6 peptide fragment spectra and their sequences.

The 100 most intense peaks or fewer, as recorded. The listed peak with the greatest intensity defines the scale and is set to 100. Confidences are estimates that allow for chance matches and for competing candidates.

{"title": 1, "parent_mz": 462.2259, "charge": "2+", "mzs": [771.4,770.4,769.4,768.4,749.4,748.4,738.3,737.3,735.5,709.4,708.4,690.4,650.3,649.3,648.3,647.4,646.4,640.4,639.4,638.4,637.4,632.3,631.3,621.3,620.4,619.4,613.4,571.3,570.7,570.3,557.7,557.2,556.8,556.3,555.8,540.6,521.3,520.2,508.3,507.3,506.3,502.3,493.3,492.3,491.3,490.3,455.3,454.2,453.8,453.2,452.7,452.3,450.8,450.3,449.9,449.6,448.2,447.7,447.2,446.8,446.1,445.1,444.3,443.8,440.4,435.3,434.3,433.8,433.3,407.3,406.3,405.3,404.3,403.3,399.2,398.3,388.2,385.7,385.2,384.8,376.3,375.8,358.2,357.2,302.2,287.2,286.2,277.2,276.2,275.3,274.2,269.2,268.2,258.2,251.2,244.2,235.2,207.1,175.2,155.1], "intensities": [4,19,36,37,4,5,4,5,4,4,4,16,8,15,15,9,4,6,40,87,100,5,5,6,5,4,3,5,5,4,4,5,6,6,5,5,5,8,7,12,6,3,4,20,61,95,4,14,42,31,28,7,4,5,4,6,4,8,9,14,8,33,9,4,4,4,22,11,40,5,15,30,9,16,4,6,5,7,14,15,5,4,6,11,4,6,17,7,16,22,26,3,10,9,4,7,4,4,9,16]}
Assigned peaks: 175.2 -> y1 | 274.2 -> y2 | 403.3 -> y3 | 490.3 -> y4 | 637.4 -> y5 | 768.4 -> y6 | 384.8 -> y6++ | 155.1 -> b2 | 286.2 -> b3 | 433.3 -> b4 | 520.2 -> b5 | 748.4 -> b7 | 619.4 -> y5-H2O | 620.4 -> y5-NH3 | 268.2 -> b3-H2O | 502.3 -> b5-H2O | 631.3 -> b6-H2O | 258.2 -> a3 | 452.7 -> p-H2O++
First choice: GPMFSEVR selected as M+1 (confident, 99%)
Species: Bifidobacterium longum

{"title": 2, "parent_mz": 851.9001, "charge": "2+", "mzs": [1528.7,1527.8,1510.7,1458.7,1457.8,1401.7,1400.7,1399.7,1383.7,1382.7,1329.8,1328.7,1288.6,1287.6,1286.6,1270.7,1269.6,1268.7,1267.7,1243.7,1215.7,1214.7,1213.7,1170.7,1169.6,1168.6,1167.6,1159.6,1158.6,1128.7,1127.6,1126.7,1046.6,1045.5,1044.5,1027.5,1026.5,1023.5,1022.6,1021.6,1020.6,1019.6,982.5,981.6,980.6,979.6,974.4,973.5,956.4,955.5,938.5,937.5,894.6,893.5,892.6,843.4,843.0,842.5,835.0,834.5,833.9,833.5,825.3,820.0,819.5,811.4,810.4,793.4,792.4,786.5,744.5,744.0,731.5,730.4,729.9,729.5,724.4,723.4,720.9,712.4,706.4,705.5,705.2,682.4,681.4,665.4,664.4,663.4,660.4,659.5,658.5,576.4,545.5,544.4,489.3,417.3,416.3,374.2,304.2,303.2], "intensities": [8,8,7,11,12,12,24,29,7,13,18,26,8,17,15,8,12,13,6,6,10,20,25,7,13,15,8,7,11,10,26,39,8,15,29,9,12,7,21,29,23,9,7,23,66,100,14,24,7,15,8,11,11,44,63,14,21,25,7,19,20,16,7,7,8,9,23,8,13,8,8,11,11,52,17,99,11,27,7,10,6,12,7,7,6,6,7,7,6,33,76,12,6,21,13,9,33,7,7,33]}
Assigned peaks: 303.2 -> y3 | 416.3 -> y4 | 544.4 -> y5 | 658.5 -> y6 | 729.5 -> y7 | 892.6 -> y8 | 979.6 -> y9 | 1126.7 -> y10 | 1213.7 -> y11 | 1328.7 -> y12 | 1457.8 -> y13 | 374.2 -> b3 | 489.3 -> b4 | 576.4 -> b5 | 723.4 -> b6 | 810.4 -> b7 | 973.5 -> b8 | 1044.5 -> b9 | 1158.6 -> b10 | 1286.6 -> b11 | 1399.7 -> b12 | 1527.8 -> b14 | 792.4 -> b7-H2O | 955.5 -> b8-H2O | 1026.5 -> b9-H2O | 1268.7 -> b11-H2O | 1382.7 -> b12-NH3 | 1510.7 -> b14-NH3 | 842.5 -> p-H2O++ | 417.3 -> y4 isotope | 545.5 -> y5 isotope | 659.5 -> y6 isotope | 724.4 -> b6 isotope | 793.4 -> b7-H2O isotope | 811.4 -> b7 isotope | 893.5 -> y8 isotope | 956.4 -> b8-H2O isotope | 974.4 -> b8 isotope | 980.6 -> y9 isotope | 1027.5 -> b9-H2O isotope | 1045.5 -> b9 isotope | 1127.6 -> y10 isotope | 1159.6 -> b10 isotope | 1214.7 -> y11 isotope | 1329.8 -> y12 isotope | 1383.7 -> b12-NH3 isotope | 1400.7 -> b12 isotope | 1458.7 -> y13 isotope | 1528.7 -> b14 isotope
First choice: MLEDSFSYANQLGAR selected as M+1 (probable, 95%)
Species: Bifidobacterium longum

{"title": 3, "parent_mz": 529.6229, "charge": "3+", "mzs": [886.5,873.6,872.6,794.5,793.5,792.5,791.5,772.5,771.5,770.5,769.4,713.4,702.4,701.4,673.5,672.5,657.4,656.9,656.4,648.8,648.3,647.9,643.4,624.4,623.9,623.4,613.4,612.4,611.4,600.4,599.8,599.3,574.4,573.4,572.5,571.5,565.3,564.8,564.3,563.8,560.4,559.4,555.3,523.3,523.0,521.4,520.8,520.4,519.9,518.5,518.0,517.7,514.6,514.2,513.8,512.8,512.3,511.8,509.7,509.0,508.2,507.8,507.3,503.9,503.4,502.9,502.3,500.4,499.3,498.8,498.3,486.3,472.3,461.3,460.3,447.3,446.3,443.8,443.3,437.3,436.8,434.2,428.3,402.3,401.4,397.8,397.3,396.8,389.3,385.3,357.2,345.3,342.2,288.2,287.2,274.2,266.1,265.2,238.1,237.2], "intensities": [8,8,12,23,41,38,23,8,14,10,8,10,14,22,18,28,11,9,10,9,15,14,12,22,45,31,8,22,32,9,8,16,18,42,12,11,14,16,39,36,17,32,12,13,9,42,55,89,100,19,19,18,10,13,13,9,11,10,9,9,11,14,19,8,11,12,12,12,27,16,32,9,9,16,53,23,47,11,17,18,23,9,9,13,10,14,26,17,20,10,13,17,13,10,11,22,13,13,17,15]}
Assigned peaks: 274.2 -> y2 | 389.3 -> y3 | 460.3 -> y4 | 573.4 -> y5 | 701.4 -> y6 | 437.3 -> y8++ | 486.3 -> b4 | 713.4 -> b6 | 507.3 -> b9++ | 563.8 -> b10++ | 656.9 -> b12++ | 443.3 -> b8++ or y4-NH3 | 599.3 -> b5 or b11++ | 461.3 -> y4 isotope | 574.4 -> y5 isotope
First choice: KLEDLNATQLADVR selected as M+1 (confident, 98%)
Species: Bifidobacterium longum

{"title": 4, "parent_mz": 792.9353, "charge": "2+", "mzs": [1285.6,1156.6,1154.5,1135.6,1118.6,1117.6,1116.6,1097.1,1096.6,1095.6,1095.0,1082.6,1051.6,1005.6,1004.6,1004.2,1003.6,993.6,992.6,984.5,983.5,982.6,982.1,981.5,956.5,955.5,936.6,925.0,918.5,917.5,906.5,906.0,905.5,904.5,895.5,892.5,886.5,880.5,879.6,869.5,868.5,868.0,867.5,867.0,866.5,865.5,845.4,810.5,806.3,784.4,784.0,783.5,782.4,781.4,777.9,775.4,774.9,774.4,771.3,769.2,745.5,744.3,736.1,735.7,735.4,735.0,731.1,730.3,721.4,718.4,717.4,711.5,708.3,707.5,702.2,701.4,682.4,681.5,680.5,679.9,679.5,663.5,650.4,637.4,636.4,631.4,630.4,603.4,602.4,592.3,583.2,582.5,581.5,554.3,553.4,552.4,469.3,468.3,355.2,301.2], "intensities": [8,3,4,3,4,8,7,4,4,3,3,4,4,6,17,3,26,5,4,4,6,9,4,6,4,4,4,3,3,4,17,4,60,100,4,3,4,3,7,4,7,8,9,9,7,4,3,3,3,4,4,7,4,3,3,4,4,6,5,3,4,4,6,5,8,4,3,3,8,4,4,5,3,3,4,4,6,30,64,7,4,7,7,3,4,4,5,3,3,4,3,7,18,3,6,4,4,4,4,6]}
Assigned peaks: 592.3 -> y6 | 904.5 -> y9 | 1003.6 -> y10 | 1116.6 -> y11 | 355.2 -> b3 | 468.3 -> b4 | 581.5 -> b5 | 680.5 -> b6 | 992.6 -> b9 | 886.5 -> y9-H2O | 663.5 -> b6-NH3 | 553.4 -> a5 | 582.5 -> b5 isotope | 681.5 -> b6 isotope | 905.5 -> y9 isotope
First choice: ILQLLVPSQGDADSK selected as M+1 (confident, 99%)
Species: Bifidobacterium longum

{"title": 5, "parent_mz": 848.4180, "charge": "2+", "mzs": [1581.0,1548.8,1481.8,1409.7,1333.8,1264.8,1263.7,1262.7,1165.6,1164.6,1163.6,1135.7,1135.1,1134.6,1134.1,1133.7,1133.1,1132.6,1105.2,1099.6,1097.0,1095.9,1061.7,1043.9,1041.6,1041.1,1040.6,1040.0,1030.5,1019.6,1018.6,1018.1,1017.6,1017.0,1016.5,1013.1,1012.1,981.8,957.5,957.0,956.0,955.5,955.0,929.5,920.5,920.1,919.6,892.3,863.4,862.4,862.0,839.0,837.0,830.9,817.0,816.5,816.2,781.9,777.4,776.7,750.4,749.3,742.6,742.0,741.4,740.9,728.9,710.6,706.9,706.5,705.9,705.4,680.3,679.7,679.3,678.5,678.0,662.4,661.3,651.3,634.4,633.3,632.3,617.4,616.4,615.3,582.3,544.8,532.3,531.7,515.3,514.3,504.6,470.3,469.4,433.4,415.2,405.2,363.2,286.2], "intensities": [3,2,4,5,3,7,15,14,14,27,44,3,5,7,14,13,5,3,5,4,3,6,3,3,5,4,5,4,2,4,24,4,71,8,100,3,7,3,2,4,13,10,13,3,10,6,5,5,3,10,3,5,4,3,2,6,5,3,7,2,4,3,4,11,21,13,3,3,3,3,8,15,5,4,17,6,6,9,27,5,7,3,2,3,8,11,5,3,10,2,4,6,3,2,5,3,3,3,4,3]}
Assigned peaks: 363.2 -> y3 | 634.4 -> y6 | 749.3 -> y7 | 862.4 -> y8 | 1016.5 -> y10 | 1163.6 -> y11 | 582.3 -> y11++ | 1262.7 -> y12 | 1409.7 -> y13 | 705.4 -> y13++ | 741.4 -> y14++ | 286.2 -> b3 | 433.4 -> b4 | 532.3 -> b5 | 679.3 -> b6 | 1548.8 -> b15 | 415.2 -> b4-H2O | 514.3 -> b5-H2O | 661.3 -> b6-H2O | 405.2 -> a4 | 651.3 -> a6 | 839.0 -> p-H2O++ | 662.4 -> b6-H2O isotope | 863.4 -> y8 isotope | 1164.6 -> y11 isotope
First choice: TLAFVM[+15.9949]PGLDEAASEK selected as M+1 (confident, 99%)
Species: Bifidobacterium longum

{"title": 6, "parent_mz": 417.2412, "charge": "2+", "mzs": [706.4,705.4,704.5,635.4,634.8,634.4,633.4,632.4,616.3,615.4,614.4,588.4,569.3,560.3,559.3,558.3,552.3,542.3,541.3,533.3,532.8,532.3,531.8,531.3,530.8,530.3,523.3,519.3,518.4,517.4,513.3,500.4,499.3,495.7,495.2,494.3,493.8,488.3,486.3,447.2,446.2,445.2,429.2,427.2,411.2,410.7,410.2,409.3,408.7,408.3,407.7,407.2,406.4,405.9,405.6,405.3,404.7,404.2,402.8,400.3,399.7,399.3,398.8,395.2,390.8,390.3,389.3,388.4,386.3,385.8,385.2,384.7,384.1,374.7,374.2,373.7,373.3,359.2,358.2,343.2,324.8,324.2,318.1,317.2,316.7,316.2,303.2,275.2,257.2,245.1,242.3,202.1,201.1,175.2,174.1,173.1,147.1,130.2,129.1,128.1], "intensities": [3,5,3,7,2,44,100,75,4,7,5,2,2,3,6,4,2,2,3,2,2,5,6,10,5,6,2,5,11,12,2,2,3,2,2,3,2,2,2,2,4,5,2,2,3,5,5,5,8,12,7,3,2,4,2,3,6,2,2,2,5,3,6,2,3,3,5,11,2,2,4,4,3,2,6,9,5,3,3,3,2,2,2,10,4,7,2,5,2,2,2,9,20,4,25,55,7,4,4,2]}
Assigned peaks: 147.1 -> y1 | 275.2 -> y2 | 388.4 -> y3 | 517.4 -> y4 | 632.4 -> y5 | 317.2 -> y5++ | 201.1 -> b2 | 316.2 -> b3 | 445.2 -> b4 | 558.3 -> b5 | 129.1 -> y1-H2O | 130.2 -> y1-NH3 | 614.4 -> y5-H2O | 173.1 -> a2
First choice: SLDEIKK selected as M+1 (confident, 99%)
Species: Bifidobacterium longum

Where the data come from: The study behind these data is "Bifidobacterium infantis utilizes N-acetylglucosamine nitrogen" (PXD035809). Organisms in this study: Bifidobacterium longum subsp. infantis and Bifidobacterium longum subsp. infantis ATCC 15697 = JCM 1222 = DSM 20088. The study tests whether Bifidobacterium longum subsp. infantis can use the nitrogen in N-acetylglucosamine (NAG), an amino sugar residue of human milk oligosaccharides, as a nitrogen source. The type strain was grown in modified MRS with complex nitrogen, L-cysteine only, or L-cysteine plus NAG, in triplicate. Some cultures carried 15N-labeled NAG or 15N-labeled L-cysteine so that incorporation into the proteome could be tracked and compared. Sample details: strain: ATCC 15697 (UMA 272); material: cells; medium: modified MRS with L-cysteine 0.03% and N-acetylglucosamine 2%; treatment: 15N-labeled N-acetylglucosamine; time: mid-exponential phase. Enzyme used for proteolysis: trypsin. Spectra were acquired on Orbitrap Fusion. The fragment scans are low resolution (about ±0.5 m/z).